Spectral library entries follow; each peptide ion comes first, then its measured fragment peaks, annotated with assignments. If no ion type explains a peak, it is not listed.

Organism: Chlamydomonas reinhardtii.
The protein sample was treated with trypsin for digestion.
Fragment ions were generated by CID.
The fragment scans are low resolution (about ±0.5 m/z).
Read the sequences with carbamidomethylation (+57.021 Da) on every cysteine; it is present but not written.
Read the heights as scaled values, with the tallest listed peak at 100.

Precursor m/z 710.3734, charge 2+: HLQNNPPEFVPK
244.13 : 21 (y2) / 251.05 : 11 (b2) / 490.30 : 9 (y4) / 590.26 : 8 (b5-NH3) / 607.28 : 35 (b5) / 608.31 : 8 (b5 13C) / 686.36 : 14 (b6-H2O) / 701.01 : 87 (precursor-H2O++) / 813.43 : 44 (y7) / 814.50 : 20 (y7 13C)
927.50 : 14 (y8) / 930.49 : 16 (b8) / 931.43 : 10 (b8 13C) / 1041.54 : 21 (y9) / 1077.51 : 11 (b9) / 1078.51 : 9 (b9 13C) / 1152.57 : 24 (y10-NH3) / 1153.60 : 8 (y10-NH3 13C) / 1159.57 : 13 (b10-NH3) / 1169.64 : 43 (y10)
1170.58 : 20 (y10 13C) / 1176.60 : 100 (b10) / 1177.56 : 56 (b10 13C)
Estimated confidence: 99%

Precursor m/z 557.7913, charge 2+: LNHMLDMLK
228.18 : 3 (b2) / 347.13 : 5 (b3-H2O) / 365.18 : 9 (b3) / 391.26 : 18 (y3) / 392.28 : 3 (y3 13C) / 444.36 : 87 (y7++) / 496.26 : 8 (b4) / 497.22 : 3 (b4 13C) / 501.27 : 27 (y8++) / 506.27 : 9 (y4)
549.02 : 100 (precursor-H2O++) / 549.77 : 40 (precursor-NH3++) / 609.24 : 4 (b5) / 619.32 : 17 (y5) / 620.30 : 4 (y5 13C) / 707.30 : 5 (b6-NH3) / 724.32 : 16 (b6) / 725.29 : 6 (b6 13C) / 750.35 : 30 (y6) / 751.35 : 10 (y6 13C)
855.38 : 6 (b7) / 887.43 : 28 (y7) / 888.39 : 11 (y7 13C) / 951.48 : 3 (b8-NH3) / 968.43 : 10 (b8) / 969.50 : 6 (b8 13C)
Estimated confidence: 99%